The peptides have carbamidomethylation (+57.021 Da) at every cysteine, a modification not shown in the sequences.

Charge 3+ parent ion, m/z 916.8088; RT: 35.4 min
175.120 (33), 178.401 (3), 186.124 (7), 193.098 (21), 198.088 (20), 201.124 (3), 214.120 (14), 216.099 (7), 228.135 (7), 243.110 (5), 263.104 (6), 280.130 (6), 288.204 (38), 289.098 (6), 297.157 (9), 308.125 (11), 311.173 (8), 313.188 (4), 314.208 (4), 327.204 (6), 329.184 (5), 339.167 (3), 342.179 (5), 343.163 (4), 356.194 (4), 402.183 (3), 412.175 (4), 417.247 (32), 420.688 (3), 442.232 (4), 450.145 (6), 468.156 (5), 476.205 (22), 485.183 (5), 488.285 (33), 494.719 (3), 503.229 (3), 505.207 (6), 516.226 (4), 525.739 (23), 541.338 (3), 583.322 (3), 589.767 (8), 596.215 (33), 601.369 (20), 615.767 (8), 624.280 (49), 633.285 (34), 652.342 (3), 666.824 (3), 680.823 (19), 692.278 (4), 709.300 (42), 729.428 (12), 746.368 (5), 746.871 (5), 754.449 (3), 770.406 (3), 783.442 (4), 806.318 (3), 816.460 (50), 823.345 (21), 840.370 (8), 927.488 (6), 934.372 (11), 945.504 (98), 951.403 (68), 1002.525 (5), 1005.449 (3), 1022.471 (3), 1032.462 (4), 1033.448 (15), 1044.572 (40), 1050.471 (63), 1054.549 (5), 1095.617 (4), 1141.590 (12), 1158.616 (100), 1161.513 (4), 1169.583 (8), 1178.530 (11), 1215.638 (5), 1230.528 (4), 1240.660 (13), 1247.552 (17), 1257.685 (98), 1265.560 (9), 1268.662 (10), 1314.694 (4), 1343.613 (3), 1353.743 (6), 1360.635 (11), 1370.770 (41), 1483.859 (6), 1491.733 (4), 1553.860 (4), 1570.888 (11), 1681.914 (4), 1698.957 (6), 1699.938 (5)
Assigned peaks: none
ID: unassigned

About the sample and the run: Protein cleavage by trypsin. Measured on Orbitrap Fusion Lumos (HCD).